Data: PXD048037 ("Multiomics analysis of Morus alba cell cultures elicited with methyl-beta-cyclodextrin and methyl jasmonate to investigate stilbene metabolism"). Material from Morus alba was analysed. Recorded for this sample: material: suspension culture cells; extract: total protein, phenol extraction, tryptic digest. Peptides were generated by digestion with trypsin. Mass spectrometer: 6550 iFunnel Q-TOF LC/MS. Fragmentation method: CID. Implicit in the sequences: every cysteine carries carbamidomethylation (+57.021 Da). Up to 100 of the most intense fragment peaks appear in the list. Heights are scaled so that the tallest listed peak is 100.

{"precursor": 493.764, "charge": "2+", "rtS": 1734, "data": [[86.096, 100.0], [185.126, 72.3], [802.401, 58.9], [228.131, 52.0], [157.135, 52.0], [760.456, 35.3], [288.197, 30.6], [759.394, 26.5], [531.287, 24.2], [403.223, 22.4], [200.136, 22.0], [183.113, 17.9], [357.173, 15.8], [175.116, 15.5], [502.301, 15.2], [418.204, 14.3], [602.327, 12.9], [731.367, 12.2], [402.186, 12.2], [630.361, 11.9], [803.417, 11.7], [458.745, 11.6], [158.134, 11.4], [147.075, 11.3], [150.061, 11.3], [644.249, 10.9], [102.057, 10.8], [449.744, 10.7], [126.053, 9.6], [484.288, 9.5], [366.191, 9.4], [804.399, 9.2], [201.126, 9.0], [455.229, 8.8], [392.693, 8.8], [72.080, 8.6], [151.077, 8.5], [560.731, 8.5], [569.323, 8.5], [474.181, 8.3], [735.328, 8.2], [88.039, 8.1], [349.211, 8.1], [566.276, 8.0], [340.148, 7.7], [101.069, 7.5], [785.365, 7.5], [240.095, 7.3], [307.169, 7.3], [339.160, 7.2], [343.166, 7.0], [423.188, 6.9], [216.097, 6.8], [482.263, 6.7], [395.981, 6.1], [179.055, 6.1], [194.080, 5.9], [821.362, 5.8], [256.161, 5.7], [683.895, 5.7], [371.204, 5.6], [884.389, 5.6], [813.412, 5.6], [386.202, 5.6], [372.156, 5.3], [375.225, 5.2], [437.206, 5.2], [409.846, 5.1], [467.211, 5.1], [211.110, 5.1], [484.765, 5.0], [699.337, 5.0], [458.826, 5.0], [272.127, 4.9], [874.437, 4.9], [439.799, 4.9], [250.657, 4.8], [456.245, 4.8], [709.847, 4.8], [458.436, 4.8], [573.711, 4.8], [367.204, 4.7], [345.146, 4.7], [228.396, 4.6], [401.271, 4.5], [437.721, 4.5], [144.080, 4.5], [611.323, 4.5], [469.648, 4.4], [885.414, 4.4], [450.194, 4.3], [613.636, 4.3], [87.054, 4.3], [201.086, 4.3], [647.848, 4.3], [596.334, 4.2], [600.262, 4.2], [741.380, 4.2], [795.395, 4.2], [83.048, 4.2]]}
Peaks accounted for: 175.116 -> y1 +R | 418.204 -> y3 +NE | 531.287 -> y4 +L | 602.327 -> y5 +A | 731.367 -> y6 +E | 366.191 -> y6^2 | 802.401 -> y7 +A | 185.126 -> b2 +AL | 256.161 -> b3 +A | 456.245 -> b5 +EA | 569.323 -> b6 +L | 785.365 -> y7-NH3 | 449.744 -> y8-NH3^2 | 367.204 -> b4-H2O | 795.395 -> b8-NH3 | 157.135 -> a2 | 484.765 -> prec-H2O^2 | 357.173 -> int. LNE | 86.096 -> imm. L/I | 87.054 -> imm. N
Assignment: ALAEALNER 90%
Calculated monoisotopic mass: 985.5193 Da
Bond coverage: 6 of 8
Protein: Uncharacterized protein (L484_015202, W9SDN8)
Neutral mass: 985.513 Da
Stretches of unproven order: A1-L2, N7-E8